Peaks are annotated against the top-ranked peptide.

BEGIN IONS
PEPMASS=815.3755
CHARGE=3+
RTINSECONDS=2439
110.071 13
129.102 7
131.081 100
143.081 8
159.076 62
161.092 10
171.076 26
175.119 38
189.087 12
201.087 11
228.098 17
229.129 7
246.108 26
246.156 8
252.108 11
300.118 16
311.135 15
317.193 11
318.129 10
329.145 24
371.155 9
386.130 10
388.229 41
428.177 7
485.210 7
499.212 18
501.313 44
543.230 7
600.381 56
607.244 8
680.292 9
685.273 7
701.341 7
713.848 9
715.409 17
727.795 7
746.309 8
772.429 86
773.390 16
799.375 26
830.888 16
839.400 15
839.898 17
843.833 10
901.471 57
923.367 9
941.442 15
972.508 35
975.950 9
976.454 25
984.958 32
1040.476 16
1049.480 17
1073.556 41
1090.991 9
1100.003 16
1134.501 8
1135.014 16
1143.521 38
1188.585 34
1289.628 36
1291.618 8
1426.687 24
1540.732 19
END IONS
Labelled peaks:
131.08  a2
772.43  y8
159.08  b2
901.47  y9
600.38  y6
501.31  y5
1073.56  y11
388.23  y4
1143.52  y22 2+
175.12  y1
1289.63  y13
972.51  y10
1188.59  y12
984.96  y19 2+
171.08  int. ST-H2O
246.11  b3
976.45  y19-NH3 2+
1426.69  y14
329.15  b4-H2O
1540.73  y15
228.10  b3-H2O
715.41  y7
1049.48  y20 2+
839.90  y16 2+ 13C
300.12  int. STE-H2O
830.89  y16-NH3 2+
1135.01  y22-NH3 2+
1040.48  y20-H2O 2+
941.44  y18 2+
839.40  y16 2+
110.07  immonium H
189.09  int. ST
252.11  int. HN
317.19  y3
201.09  int. AE
318.13  int. STE
161.09  int. ST-CO
713.85  y14 2+
975.95  y19-H2O 2+
143.08  int. AA
246.16  y2
727.80  b14-H2O 2+
229.13  y2-NH3
Peptide call: SASTESGFHNHTDTAEGDVIAAAR
Confidence in the match: 0.99
Molecular formula: C100H154N32O40
Monoisotopic mass: 2443.1000 Da
Matched intensity: 84%
Source protein: Amyloid-beta A4 precursor protein-binding family A member 1 (APBA1, Q02410)
Position in protein: 78-101

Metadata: Source organism: Homo sapiens. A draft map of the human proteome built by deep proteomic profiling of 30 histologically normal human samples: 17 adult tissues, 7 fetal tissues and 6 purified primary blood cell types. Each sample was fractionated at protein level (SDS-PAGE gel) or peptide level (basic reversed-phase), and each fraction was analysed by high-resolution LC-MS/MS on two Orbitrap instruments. Recorded for this sample: clinical group: histologically normal; time: adult; material: retina; extract: basic reversed-phase peptide fractionation; method: basic reversed-phase fractionation, LTQ Orbitrap Elite; fraction: 19. Protease: trypsin. The peptide ions were fragmented by HCD.